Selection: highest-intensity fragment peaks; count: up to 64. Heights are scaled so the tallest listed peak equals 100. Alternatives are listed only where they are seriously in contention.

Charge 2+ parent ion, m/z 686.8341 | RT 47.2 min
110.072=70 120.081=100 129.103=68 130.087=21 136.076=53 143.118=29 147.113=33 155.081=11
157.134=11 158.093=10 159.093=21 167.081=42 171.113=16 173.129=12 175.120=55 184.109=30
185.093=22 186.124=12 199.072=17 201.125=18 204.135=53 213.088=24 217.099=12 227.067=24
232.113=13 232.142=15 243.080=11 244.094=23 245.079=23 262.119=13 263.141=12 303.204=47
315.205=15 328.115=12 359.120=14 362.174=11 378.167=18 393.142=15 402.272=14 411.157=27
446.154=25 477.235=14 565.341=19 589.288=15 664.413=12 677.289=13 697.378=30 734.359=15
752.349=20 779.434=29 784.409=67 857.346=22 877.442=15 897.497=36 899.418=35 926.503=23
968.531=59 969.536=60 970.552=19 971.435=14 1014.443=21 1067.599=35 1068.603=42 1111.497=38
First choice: EDTTFDVYVVGK (0.99)
Explained intensity: 34%; Backbone bonds with an ion: 9 of 11; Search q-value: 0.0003; Neutral mass: 1371.654 Da; Order not fixed by the main ion series: E1-D2
Peak annotations: 120.08 [immonium F] | 129.10 [y_1-H2O] | 204.14 [y_2] | 136.08 [immonium Y] | 303.20 [y_3] | 147.11 [y_1] | 779.43 [y_7] | 227.07 [b_2-H2O] | 245.08 [b_2] | 926.50 [y_8] | 130.09 [y_1-NH3] | 565.34 [y_5] | 378.17 [int(DVY)] | 477.24 [int(DVYV)] | 402.27 [y_4] | 328.12 [b_3-H2O] | 664.41 [y_6] | 186.12 [y_2-H2O] | 362.17 [int(FDV)]
Likely also present: QMGLSDQDIVALSGGHTLGR, 3+, precursor 685.68. Ions: 175.12 [y_1] | 232.14 [y_2] | 697.38 [y_7] | 784.41 [y_8] | 897.50 [y_9] | 968.53 [y_10] | 1067.60 [y_11]

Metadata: The sample comes from Triticum aestivum. The sample: material: protoplasts; genotype: transient expression of TaSGT1-GFP; treatment: bait TaSGT1-GFP; time: 16 h after transfection; extract: immunoprecipitation eluate. The digesting enzyme was trypsin. Spectra were acquired by HCD fragmentation.